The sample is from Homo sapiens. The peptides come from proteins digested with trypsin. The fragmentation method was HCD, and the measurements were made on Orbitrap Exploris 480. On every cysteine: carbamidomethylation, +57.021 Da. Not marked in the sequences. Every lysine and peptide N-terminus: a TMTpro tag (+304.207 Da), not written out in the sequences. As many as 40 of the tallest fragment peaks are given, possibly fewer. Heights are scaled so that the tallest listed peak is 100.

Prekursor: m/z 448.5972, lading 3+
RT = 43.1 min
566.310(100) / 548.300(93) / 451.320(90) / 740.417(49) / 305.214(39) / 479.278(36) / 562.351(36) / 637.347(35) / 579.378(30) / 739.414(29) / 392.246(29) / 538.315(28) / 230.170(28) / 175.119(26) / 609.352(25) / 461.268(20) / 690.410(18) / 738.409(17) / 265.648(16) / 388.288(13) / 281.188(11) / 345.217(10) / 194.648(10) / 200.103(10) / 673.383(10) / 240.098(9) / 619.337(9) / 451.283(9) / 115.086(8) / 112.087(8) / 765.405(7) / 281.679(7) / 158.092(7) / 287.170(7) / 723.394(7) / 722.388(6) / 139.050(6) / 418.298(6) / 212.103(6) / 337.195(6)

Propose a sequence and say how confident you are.
SSSAQQK
ID confidence: firm, 99%
Competing matches: n/a

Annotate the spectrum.
200.10 → internal-AQ
281.68 → y2-NH3(2+)
305.21 → tag ion
392.25 → b1
451.28 → a2
451.32 → y1
461.27 → b2-H2O
479.28 → b2
538.32 → a3
548.30 → b3-H2O
562.35 → y2-NH3
566.31 → b3
579.38 → y2
609.35 → a4
619.34 → b4-H2O
637.35 → b4
690.41 → y3-NH3
765.41 → b5

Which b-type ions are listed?
b1, b2, b3, b4 and b5.

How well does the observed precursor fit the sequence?
Since the calculated m/z is 448.5973, the error works out to -0.3 ppm.

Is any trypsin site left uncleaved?
None.